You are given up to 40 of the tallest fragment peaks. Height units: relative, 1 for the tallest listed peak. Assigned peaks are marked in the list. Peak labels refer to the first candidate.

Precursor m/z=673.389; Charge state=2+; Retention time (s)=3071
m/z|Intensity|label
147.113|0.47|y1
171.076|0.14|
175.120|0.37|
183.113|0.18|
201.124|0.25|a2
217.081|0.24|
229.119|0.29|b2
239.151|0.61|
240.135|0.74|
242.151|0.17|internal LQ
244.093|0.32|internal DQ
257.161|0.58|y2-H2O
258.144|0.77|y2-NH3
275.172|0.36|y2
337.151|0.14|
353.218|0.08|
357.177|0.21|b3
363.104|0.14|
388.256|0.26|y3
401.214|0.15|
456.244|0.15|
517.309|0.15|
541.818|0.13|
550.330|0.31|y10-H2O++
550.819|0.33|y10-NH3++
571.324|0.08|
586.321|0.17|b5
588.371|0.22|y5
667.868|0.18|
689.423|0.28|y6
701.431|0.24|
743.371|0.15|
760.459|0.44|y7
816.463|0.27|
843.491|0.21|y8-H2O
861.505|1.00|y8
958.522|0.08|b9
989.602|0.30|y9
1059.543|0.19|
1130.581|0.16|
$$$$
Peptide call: LDQKTATSLLQK, 99%
Calculated mass: 1344.7613 Da
Share of listed intensity explained: 61%
Bonds covered: 9 of 11
Residues the ladder does not order: L1-D2, S8-L9

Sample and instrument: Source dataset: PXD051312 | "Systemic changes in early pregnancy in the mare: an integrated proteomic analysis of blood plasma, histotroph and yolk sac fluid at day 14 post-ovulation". The analysed material came from Equus caballus. Peptides were generated by digestion with trypsin. Fragmentation type: HCD.